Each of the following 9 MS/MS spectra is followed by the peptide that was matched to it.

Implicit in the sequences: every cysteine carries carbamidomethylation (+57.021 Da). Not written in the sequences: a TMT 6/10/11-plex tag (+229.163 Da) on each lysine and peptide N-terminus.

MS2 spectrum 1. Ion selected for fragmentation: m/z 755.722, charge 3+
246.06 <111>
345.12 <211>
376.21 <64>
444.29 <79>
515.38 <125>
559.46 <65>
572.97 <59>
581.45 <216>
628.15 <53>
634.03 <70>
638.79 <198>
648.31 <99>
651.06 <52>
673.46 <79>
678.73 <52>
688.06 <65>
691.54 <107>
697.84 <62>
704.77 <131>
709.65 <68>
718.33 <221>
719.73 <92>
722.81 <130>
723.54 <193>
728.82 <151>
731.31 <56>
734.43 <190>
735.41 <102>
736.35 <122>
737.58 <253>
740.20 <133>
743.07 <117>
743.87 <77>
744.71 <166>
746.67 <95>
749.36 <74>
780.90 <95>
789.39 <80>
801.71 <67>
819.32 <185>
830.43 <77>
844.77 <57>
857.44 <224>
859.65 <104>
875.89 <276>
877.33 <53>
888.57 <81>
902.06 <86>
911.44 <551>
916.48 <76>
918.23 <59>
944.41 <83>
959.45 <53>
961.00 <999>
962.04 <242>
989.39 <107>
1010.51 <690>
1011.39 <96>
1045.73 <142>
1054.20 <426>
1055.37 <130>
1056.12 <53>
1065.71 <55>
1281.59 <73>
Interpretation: TVQDALSSM[+15.9949]QESDIAVVAR
Chance of being right: 90%
Monoisotopic mass: 2264.1521 Da
Protein: Apolipoprotein C-III (Apoc3, A0ABK0LZU0)
Residues: 99-117
Protein's organism: Rattus norvegicus
Neutral mass: 2264.144 Da
Fragment annotation: 961.00 b16^2+, 1010.51 b17^2+, 911.44 b15^2+, 875.89 b14^2+, 857.44 b6, 718.33 b11^2+, 345.12 y3, 819.32 b13^2+, 704.77 y13^2+, 515.38 y5, 246.06 y2, 944.41 b7, 444.29 y4, 673.46 b4, 830.43 y8, 916.48 a7, 959.45 y9

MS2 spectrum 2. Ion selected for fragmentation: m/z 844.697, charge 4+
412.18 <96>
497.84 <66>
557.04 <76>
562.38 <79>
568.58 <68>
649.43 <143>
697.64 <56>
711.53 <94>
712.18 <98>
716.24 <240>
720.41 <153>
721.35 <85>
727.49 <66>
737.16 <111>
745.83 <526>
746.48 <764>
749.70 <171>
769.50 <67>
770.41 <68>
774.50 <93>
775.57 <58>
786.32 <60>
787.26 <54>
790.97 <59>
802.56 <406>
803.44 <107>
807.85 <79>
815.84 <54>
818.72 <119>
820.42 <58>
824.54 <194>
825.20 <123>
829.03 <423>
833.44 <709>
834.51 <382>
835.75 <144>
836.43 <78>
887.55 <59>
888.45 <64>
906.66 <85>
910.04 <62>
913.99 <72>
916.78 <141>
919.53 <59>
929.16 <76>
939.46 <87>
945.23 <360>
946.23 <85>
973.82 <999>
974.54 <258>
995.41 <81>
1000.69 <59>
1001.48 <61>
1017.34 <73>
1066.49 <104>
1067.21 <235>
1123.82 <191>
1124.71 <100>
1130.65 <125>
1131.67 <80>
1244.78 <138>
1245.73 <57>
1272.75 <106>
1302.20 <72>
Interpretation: M[+15.9949]PFVIPSINWGGEVIPHAAAQEHSWK
Chance of being right: 99%
Monoisotopic mass: 3374.7640 Da
Protein: Bile acid-CoA:amino acid N-acyltransferase (Baat, Q63276)
Residues: 377-402
Protein's organism: Rattus norvegicus
Neutral mass: 3374.759 Da
Fragment annotation: 973.82 y16^2+, 833.44 b5, 745.83 y11^2+, 802.56 y12^2+, 834.51 b5 13C, 945.23 y15^2+, 1123.82 y18^2+, 749.70 y18^3+, 720.41 b4, 649.43 y3, 916.78 y14^2+, 1244.78 b9, 1130.65 b8, 1066.49 y17^2+, 711.53 y17^3+, 721.35 b4 13C, 562.38 y2, 769.50 y4-17, 786.32 y4, 1245.73 b9 13C

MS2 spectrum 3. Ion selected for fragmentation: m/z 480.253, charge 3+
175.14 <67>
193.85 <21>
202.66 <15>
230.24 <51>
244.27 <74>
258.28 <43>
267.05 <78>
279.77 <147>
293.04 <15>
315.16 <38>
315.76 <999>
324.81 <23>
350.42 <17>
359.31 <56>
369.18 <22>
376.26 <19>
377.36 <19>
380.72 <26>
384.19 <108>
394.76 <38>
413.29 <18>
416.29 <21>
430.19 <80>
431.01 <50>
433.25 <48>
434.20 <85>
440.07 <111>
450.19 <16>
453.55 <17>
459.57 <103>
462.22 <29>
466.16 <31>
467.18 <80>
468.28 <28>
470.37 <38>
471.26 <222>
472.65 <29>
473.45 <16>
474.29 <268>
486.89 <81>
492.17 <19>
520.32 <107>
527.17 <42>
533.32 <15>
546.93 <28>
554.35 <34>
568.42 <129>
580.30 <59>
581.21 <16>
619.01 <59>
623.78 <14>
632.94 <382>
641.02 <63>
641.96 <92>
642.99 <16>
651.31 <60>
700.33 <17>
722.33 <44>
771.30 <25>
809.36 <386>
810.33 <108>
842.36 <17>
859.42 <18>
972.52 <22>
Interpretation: REDSAALYER
Chance of being right: 99%
Monoisotopic mass: 1437.7415 Da
Protein: Dimethylglycine dehydrogenase, mitochondrial (Dmgdh, Q63342)
Residues: 681-690
Protein's organism: Rattus norvegicus
Neutral mass: 1437.737 Da
Fragment annotation: 315.76 b3^2+, 809.36 y7, 632.94 b9^2+, 474.29 precursor-18^3+, 568.42 b8^2+, 810.33 y7 13C, 486.89 b7^2+, 467.18 y3, 430.19 b6^2+, 175.14 y1, 651.31 y5, 580.30 y4, 359.31 b4^2+, 722.33 y6, 258.28 b2^2+, 527.17 y9^2+, 394.76 b5^2+, 468.28 y3 13C, 771.30 b5-17, 972.52 b7, 859.42 b6, 581.21 y4 13C

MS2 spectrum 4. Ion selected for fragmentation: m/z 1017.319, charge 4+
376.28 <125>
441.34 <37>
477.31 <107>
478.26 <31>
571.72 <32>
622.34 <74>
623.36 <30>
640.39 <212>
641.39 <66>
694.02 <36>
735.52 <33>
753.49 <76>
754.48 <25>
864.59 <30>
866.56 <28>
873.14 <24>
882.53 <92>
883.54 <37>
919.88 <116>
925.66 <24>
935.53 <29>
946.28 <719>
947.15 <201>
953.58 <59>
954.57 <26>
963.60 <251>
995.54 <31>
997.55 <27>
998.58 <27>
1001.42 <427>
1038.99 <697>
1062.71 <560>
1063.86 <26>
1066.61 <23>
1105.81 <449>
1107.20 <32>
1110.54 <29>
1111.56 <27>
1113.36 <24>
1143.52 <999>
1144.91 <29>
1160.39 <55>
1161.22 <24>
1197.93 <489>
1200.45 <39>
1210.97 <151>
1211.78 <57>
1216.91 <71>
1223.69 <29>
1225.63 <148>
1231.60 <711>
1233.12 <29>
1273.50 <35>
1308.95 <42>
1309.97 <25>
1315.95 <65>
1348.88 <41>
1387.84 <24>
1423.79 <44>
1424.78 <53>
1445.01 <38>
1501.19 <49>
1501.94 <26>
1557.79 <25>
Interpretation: SAPALACGNAMIFKPSPFTPVSALLLAEIYTK
Chance of being right: 90%
Monoisotopic mass: 4065.2655 Da
Protein: 4-trimethylaminobutyraldehyde dehydrogenase (Aldh9a1, Q9JLJ3)
Residues: 167-198
Protein's organism: Rattus norvegicus
Neutral mass: 4065.247 Da
Fragment annotation: 946.28 b14^2+, 640.39 y3, 1210.97 b19^2+, 376.28 y1, 477.31 y2, 882.53 y5, 753.49 y4, 622.34 y3-18, 953.58 y6, 1308.95 b21^2+, 883.54 y5 13C, 1273.50 b11, 735.52 y4-18, 478.26 y2 13C, 864.59 y5-18, 935.53 y6-18, 954.57 y6 13C, 754.48 y4 13C, 1387.84 b23^2+, 1066.61 y7

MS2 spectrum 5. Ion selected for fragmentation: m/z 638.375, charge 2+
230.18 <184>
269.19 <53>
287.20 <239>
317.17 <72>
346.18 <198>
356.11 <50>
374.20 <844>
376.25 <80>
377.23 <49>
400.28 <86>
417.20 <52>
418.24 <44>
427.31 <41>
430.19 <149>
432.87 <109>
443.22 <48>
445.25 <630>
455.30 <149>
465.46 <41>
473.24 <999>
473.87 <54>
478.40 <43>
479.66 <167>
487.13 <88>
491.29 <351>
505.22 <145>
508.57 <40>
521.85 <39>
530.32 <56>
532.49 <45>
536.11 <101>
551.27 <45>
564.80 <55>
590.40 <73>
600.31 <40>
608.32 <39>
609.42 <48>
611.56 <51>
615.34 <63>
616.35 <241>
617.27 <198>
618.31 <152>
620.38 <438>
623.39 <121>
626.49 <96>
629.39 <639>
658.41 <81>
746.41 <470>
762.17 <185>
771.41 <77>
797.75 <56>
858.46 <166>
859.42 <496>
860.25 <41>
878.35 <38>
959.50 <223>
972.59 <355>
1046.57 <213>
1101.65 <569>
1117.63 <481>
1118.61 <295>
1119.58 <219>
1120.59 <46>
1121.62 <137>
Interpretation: STSIQLLER
Chance of being right: 99%
Monoisotopic mass: 1274.7397 Da
Neutral mass: 1274.735 Da
Fragment annotation: 629.39 precursor-18^2+, 1101.65 b8, 859.42 b6, 746.41 b5, 972.59 b7, 959.50 y8, 858.46 y7, 505.22 b3, 487.13 b3-18, 400.28 b2-18, 658.41 y5, 771.41 y6, 590.40 a4, 317.17 b1, 530.32 y4, 417.20 y3, 418.24 b2, 860.25 b6 13C, 600.31 b4-18

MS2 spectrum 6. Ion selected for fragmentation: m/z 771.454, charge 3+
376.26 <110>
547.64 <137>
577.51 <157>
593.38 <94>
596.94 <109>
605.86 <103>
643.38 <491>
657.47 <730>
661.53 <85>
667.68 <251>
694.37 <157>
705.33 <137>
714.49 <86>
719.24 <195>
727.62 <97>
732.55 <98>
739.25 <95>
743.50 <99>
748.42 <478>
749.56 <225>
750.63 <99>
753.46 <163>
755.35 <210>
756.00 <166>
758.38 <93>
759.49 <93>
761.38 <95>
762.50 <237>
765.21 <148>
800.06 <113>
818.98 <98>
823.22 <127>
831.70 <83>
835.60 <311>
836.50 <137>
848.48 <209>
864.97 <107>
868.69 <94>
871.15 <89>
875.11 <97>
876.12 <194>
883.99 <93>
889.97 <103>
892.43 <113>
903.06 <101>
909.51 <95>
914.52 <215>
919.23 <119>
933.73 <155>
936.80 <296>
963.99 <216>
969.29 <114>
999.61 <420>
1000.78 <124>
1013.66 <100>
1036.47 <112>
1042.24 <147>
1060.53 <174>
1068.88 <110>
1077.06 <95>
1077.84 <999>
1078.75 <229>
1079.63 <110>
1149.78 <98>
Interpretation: GVVSFPIRVEPGMAPVAK
Chance of being right: 99%
Monoisotopic mass: 2311.3492 Da
Neutral mass: 2311.340 Da
Fragment annotation: 657.47 b10^2+, 643.38 y4, 999.61 y8, 835.60 b14^2+, 963.99 y16^2+, 914.52 y15^2+, 933.73 b16^2+, 1000.78 y8 13C, 969.29 b17^2+, 800.06 b13^2+, 376.26 y1, 1013.66 y17^2+, 883.99 b15^2+, 871.15 y14^2+, 714.49 y5

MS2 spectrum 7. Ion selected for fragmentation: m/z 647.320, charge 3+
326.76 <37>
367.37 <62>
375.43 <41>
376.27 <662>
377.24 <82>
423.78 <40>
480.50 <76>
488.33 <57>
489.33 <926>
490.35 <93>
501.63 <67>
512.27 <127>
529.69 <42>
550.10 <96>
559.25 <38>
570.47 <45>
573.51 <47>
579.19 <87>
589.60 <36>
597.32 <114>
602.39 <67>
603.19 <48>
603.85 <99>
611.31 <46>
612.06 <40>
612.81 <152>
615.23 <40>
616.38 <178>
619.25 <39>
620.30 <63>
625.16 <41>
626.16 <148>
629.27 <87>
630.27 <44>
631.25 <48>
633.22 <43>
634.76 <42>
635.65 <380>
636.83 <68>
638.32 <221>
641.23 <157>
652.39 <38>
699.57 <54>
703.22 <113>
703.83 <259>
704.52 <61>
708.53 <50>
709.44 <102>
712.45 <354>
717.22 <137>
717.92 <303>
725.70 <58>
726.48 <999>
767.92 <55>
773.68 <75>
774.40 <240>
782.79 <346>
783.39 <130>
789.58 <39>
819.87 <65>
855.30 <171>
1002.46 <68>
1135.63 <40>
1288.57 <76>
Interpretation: FGYEEM[+15.9949]DNGYLK
Chance of being right: 99%
Monoisotopic mass: 1938.9439 Da
Protein: Peroxisomal acyl-coenzyme A oxidase 1 (Acox1, P07872)
Residues: 230-241
Protein's organism: Rattus norvegicus
Neutral mass: 1938.938 Da
Fragment annotation: 726.48 b10^2+, 489.33 y2, 376.27 y1, 635.65 b9-18^2+, 782.79 b11^2+ or y11^2+, 616.38 b8^2+, 855.30 b5, 641.23 precursor-18^3+, 717.22 b10-18^2+, 597.32 b3, 709.44 y4, 490.35 y2 13C, 1288.57 b9, 1002.46 b6, 501.63 b6^2+, 652.39 y3, 559.25 b7^2+, 326.76 y3^2+

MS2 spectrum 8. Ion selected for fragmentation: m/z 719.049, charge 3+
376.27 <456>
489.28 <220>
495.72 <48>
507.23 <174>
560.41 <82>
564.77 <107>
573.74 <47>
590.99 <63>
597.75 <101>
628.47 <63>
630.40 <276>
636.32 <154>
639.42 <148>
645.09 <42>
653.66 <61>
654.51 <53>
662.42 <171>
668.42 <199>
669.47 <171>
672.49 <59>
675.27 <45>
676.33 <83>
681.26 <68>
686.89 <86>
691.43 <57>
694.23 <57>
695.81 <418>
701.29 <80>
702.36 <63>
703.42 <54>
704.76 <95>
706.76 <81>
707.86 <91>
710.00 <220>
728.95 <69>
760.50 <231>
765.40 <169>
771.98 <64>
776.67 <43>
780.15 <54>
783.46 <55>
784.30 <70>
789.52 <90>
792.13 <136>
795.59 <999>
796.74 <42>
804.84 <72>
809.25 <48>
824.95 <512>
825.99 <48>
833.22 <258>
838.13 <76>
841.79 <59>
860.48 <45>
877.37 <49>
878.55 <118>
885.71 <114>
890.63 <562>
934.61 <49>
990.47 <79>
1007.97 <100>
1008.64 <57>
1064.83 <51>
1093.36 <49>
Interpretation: CSDATLLSSLLEEMK
Chance of being right: 90%
Monoisotopic mass: 2154.1318 Da
Protein: AP-3 complex subunit delta-1 (Ap3d1, F7F0K5)
Residues: 1184-1198
Protein's organism: Rattus norvegicus
Neutral mass: 2154.125 Da
Fragment annotation: 890.63 b14^2+, 824.95 b13^2+, 376.27 y1, 695.81 b11^2+, 630.40 b10-18^2+, 760.50 b12^2+, 489.28 y2-18, 507.23 y2, 765.40 y4, 636.32 y3, 639.42 b10^2+, 878.55 y5, 686.89 b11-18^2+, 990.47 b7, 877.37 b6, 495.72 b7^2+, 860.48 y5-18

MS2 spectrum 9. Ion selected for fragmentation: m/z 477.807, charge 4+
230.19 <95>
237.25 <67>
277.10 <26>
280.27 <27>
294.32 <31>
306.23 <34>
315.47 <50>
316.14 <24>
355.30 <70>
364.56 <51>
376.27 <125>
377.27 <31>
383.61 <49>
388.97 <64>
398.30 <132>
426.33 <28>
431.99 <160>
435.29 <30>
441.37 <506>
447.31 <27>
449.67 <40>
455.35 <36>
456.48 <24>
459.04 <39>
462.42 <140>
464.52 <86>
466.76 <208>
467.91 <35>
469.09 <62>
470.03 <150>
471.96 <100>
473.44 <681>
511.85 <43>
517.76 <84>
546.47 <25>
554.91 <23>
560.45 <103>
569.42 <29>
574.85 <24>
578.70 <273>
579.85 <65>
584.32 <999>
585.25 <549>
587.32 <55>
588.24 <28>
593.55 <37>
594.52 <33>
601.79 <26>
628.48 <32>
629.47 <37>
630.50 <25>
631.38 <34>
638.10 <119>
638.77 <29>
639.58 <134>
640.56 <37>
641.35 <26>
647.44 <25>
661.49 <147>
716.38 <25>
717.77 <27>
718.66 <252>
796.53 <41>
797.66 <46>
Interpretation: KKFTENPK
Chance of being right: 99%
Monoisotopic mass: 1907.2016 Da
Protein: Hydroxyacyl-coenzyme A dehydrogenase, mitochondrial (Hadh, Q9WVK7)
Residues: 80-87
Protein's organism: Rattus norvegicus
Neutral mass: 1907.199 Da
Fragment annotation: 441.37 y7^3+ or b5^3+, 718.66 b6^2+, 661.49 y7^2+ or b5^2+, 398.30 b4^3+, 376.27 y1, 377.27 y1 13C, 716.38 y4

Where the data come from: Sample source (organism): Rattus norvegicus. Recorded for this sample: strain: Han Wistar (RjHan:WI); time: 12 weeks on diet; diet: CDAA and CSAA animals mixed in one TMT plex. Digested with trypsin. Instrument and fragmentation method: Orbitrap Fusion Lumos, CID. Low-resolution MS/MS; allow 0.5 m/z on fragment masses.